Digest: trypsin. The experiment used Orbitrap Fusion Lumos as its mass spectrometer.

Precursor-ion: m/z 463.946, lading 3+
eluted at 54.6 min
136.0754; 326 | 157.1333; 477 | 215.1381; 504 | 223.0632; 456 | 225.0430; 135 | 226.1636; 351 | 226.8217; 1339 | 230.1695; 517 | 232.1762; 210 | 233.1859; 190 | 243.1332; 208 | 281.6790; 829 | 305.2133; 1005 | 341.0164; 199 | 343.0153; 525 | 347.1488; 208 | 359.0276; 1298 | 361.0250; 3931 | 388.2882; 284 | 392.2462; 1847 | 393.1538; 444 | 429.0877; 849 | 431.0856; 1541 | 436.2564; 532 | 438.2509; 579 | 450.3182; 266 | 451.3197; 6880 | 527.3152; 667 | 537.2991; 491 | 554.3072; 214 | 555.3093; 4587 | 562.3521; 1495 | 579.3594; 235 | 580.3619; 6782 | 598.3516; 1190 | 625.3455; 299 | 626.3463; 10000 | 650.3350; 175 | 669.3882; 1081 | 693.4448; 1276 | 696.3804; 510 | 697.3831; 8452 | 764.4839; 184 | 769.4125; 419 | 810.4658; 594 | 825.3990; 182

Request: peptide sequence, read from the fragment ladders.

At charge 3+, a precursor m/z of 463.946 gives a neutral mass of 1388.816 Da.

y ladder as read from the C-terminus, with water plus a proton (19.018) as the base:
y1 451.3197: +432.3019 = K(+304.21)
y2 580.3619: +129.0422 = E
y3 693.4448: +113.0829 = L/I
y4 764.4839: +71.0391 = A
MH+ - last y ion: 625.34 = a gap of unknown composition

b ladder (N-terminus first), start = proton (1.007):
b1 392.2462: +391.2389 = S with the terminal +304.21
b2 555.3093: +163.0631 = Y
b3 626.3463: +71.0370 = A
b4 697.3831: +71.0368 = A
b5 810.4658: +113.0827 = L/I
The last b ion falls 561.35 short of MH+ minus water, which corresponds to perhaps E + K(+304.21) (order unknown)

[TMTpro]-SYAALEK[TMTpro] is the matched peptide, and its calculated mass is 1388.816 Da. These steps cannot tell L from I.

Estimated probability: 0.99
Annotated peaks: 451.3197 y1+ +K[TMTpro], 226.1636 y1++, 580.3619 y2+ +E, 693.4448 y3+ +L, 764.4839 y4+ +A, 392.2462 b1+ +[TMTpro]-S, 555.3093 b2+ +Y, 626.3463 b3+ +A, 697.3831 b4+ +A, 810.4658 b5+ +L, 562.3521 y2-H2O+, 281.6790 y2-H2O++, 537.2991 b2-H2O+, 527.3152 a2+, 598.3516 a3+, 669.3882 a4+, 215.1381 int LE-CO, 243.1332 int LE, 136.0754 Y immonium, 305.2133 tag ion